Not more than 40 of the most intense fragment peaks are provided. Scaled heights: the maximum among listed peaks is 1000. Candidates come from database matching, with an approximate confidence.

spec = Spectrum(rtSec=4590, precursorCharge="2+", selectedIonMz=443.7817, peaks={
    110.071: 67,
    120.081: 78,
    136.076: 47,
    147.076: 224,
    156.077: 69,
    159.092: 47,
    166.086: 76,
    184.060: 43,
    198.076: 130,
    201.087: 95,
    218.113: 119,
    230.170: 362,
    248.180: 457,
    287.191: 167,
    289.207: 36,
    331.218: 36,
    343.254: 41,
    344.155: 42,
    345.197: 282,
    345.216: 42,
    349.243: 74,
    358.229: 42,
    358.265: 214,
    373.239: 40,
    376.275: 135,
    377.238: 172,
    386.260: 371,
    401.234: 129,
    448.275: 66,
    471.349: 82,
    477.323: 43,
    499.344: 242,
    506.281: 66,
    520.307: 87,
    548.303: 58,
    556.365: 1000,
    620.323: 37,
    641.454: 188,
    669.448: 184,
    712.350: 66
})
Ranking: {"[+229.1629]-GVIGIAQ": 0.98}
Mods: a TMT 6/10/11-plex tag on the N-terminus
Calculated mass: 885.5487 Da
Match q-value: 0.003
Protein match: Superoxide dismutase [Cu-Zn] (Sod1, P08228)
Taxon: Mus musculus
Cleavage: one end was not made by the enzyme
Residues the ladder does not order: none
Fragment ions: y1 147.08 | y2-NH3 201.09 | y2 218.11 | cleaved tag 230.17 | b1 287.19 | a2 358.27 | b2 386.26 | a3 471.35 | b3 499.34 | b4 556.37 | a5 641.45 | b5 669.45

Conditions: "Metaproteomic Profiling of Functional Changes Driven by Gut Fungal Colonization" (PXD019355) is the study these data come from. Organism(s): Mus musculus. Sample conditions: material: jejunal tissue. Protein digestion was performed with trypsin. Instrument used: Orbitrap Fusion Lumos. Fragmentation used: HCD.